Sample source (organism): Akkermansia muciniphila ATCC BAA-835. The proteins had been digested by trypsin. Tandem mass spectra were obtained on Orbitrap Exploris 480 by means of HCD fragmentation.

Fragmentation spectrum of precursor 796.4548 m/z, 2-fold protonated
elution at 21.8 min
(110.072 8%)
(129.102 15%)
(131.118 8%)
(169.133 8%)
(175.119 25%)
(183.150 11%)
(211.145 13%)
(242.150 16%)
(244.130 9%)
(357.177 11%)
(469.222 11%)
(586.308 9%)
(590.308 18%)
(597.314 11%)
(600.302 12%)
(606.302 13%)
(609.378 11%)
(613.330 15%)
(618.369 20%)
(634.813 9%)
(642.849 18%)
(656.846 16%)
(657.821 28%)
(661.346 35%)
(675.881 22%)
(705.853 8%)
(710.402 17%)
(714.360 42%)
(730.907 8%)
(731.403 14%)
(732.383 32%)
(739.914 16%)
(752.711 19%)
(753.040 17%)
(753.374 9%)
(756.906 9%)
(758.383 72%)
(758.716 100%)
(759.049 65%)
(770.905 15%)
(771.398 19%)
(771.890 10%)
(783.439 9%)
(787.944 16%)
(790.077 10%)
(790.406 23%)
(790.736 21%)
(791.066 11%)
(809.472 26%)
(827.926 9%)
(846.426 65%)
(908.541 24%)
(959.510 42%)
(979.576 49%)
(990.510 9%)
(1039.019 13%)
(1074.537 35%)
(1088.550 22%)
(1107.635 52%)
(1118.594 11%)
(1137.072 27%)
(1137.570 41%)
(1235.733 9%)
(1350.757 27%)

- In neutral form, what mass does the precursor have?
  Using (m/z − 1.00728) × 2, the mass is 1590.895 Da.

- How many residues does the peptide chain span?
  The peptide is 13 residues long.

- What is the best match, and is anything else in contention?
  IQDKQAVVLKYMR
Confidence: 0.99

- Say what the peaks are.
  175.119  y1
469.222  y3
597.314  y4
710.402  y5
809.472  y6
908.541  y7
979.576  y8
1107.635  y9
1235.733  y10
618.369  y10++
1350.757  y11
675.881  y11++
739.914  y12++
242.150  b2
357.177  b3
613.330  b5
783.439  b7
730.907  y12-H2O++
731.403  y12-NH3++
787.944  prec-NH3++

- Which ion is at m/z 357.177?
  m/z 357.177, ion b3, the first 3 residues (IQD), charge 1+.

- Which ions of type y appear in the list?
  y1, y3, y4, y5, y6, y7, y8, y9, y10, y11 and y12.